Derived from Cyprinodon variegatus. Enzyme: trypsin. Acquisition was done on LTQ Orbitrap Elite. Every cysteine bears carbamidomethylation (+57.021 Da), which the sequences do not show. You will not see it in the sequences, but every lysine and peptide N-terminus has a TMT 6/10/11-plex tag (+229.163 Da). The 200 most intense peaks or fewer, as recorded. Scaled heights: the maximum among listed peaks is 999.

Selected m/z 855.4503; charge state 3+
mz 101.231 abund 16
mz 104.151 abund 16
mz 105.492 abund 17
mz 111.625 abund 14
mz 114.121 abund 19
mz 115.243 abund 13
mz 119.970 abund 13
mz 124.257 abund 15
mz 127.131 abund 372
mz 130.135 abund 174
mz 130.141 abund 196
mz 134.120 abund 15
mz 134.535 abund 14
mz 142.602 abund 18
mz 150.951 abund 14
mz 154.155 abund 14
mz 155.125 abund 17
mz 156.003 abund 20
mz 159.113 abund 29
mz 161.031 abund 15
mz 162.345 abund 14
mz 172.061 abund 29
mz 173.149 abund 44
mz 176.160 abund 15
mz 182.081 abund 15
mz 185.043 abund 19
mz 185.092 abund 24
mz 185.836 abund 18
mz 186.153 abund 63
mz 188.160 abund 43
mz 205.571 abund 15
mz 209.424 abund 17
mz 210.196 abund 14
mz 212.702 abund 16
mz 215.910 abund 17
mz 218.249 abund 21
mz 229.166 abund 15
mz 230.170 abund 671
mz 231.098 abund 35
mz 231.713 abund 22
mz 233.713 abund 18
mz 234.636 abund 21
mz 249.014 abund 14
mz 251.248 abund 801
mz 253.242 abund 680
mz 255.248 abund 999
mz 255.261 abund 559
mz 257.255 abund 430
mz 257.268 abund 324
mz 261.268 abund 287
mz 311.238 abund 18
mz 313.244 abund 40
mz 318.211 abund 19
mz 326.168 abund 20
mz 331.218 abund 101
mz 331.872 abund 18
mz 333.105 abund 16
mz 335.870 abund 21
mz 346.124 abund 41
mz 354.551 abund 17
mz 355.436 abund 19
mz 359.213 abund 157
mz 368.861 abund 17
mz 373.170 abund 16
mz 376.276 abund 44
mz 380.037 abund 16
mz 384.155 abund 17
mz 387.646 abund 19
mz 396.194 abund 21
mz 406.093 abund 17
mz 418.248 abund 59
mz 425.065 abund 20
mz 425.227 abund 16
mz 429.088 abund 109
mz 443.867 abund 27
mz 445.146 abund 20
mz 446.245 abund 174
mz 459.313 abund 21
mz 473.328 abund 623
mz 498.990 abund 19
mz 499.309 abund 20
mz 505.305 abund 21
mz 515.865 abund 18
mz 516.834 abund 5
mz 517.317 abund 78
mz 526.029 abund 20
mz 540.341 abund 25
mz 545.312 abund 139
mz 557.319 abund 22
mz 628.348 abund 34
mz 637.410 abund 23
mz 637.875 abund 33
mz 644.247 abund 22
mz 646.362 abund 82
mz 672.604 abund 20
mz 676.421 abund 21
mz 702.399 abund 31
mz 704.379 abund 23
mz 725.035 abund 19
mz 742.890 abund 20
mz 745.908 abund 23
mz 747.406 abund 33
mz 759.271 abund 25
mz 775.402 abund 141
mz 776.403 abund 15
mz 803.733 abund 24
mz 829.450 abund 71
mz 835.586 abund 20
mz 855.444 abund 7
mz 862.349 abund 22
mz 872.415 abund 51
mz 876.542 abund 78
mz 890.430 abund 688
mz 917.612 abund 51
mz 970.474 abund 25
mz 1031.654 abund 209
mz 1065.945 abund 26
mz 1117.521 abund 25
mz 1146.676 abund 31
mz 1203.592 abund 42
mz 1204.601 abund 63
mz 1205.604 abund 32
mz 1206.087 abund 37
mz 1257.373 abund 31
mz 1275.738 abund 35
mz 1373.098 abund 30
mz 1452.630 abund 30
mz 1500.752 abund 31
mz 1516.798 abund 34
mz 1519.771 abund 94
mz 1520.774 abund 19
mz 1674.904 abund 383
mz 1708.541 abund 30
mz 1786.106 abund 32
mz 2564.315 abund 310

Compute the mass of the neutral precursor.
First m/z − 1.00728, then × 3: 2563.329 Da.

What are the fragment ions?
reporter = 127.131, reporter = 130.135, reporter = 130.141, whole tag = 230.170, a1 = 331.218, int. TED = 346.124, b1 = 359.213, y1 = 376.276, a2 = 418.248, b2 = 446.245, y4^2 = 459.313, y2 = 473.328, a3 = 517.317, b3 = 545.312, b4-H2O = 628.348, y7^2 = 637.875, int. PSSEQD = 644.247, b4 = 646.362, y8^2 = 702.399, y9^2 = 745.908, a5 = 747.406, b5 = 775.402, b5 iso1 = 776.403, y11-NH3^2 = 829.450, parent^3 = 855.444, b6-H2O = 872.415, b6 = 890.430, y4 = 917.612, y5 = 1031.654, y6 = 1146.676, y11 = 1674.904, parent = 2564.315

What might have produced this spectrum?
ESVTEDPSSEQDNSKPK
ID confidence: 0.99

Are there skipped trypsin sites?
There are none.

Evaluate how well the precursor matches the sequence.
Since the calculated m/z is 855.4480, the error works out to +2.7 ppm.

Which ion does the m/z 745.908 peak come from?
That's y9^2 at m/z 745.908, in other words the last 9 residues (SEQDNSKPK), charge 2+.